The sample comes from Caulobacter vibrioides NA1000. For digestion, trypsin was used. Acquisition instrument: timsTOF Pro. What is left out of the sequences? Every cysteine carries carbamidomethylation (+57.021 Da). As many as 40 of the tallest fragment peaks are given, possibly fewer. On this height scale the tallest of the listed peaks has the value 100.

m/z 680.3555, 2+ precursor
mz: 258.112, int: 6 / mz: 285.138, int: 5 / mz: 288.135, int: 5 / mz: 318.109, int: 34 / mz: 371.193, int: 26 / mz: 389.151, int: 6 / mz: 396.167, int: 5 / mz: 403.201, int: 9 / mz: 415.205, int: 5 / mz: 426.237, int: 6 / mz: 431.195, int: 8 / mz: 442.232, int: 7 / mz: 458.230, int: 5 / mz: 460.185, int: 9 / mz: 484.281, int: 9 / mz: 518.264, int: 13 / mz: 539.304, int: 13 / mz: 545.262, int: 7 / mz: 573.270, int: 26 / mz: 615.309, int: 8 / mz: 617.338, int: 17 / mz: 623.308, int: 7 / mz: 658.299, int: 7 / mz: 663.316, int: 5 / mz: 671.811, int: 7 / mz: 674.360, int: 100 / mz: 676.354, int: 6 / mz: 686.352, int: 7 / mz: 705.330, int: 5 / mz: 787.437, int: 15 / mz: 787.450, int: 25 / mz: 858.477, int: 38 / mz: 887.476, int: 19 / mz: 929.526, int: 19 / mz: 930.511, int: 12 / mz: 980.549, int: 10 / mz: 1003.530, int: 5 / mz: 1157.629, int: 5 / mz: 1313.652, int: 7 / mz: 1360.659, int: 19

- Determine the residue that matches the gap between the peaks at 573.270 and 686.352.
  The match is leucine or isoleucine (L/I): gap 113.082, residue mass 113.084.

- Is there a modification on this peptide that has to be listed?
  No modifications to list.

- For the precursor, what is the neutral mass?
  The m/z less the proton mass (1.00728), all multiplied by 2, is 1358.696 Da.

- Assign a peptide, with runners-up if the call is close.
  MADIAAIGVTNQR
P(correct): 99%

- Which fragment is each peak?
  674.360 -> y6 | 858.477 -> y8 | 318.109 -> b3 | 371.193 -> ADIA internal | 573.270 -> b6 | 929.526 -> y9 | 617.338 -> y5 | 787.437 -> y7 | 518.264 -> y4 | 403.201 -> a4 | 431.195 -> b4 | 686.352 -> b7 | 1157.629 -> y11

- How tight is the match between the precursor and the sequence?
  From the calculated m/z, 680.3561, an error of -0.9 ppm follows.

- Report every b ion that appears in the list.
  b3, b4, b6 and b7.